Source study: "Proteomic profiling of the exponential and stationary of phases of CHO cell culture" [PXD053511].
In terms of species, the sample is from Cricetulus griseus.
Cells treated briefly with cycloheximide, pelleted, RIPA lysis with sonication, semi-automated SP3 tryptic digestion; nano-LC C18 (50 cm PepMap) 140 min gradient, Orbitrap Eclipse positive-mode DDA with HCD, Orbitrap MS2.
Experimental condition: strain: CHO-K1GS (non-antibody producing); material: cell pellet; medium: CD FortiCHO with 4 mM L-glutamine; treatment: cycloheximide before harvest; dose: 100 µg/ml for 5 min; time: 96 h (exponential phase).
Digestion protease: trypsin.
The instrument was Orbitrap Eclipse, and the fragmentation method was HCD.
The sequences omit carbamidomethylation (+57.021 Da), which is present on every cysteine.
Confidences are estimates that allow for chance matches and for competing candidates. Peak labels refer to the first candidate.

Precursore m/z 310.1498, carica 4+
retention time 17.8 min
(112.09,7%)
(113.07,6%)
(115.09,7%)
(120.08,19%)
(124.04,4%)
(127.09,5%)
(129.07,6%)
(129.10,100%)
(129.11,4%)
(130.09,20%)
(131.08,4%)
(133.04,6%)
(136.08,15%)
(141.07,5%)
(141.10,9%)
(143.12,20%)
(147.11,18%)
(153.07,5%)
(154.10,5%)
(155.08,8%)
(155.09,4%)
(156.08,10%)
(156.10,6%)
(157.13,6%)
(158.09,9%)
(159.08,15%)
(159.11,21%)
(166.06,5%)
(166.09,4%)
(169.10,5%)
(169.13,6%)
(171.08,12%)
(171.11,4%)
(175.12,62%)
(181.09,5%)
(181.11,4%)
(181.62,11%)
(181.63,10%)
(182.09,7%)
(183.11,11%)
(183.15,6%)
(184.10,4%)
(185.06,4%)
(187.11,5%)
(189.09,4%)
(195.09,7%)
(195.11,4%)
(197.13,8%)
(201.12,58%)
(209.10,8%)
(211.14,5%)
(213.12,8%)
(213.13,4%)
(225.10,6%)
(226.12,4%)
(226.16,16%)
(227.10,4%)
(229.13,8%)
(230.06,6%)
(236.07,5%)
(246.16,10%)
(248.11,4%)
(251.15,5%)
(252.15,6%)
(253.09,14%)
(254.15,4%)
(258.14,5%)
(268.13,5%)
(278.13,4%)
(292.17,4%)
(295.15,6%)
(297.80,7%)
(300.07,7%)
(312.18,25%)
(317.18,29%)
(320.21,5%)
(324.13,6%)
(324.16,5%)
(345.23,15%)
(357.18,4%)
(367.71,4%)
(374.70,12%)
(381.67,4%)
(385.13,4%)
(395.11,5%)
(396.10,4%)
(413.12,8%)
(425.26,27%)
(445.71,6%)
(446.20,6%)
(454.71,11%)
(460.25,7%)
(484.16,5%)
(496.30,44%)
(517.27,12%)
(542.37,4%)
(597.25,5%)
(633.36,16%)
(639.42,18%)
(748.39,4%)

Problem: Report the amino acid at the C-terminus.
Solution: Arginine (R)

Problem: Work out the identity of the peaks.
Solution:
175.12  y_1
312.18  y_2
425.26  y_3
213.13  y_3(2+)
496.30  y_4
633.36  y_5
317.18  y_5(2+)
748.39  y_6
374.70  y_6(2+)
454.71  y_7(2+)
158.09  y_1-NH3
295.15  y_2-NH3
445.71  y_7-H2O(2+)
446.20  y_7-NH3(2+)
189.09  a_2
324.13  internal-DHA
413.12  internal-CDH
484.16  internal-CDHA
112.09  R-NH3 immonium
133.04  C(cam) immonium

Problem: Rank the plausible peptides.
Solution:
#1 TDLCDHALHR: high, 99%

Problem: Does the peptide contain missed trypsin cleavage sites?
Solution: Zero.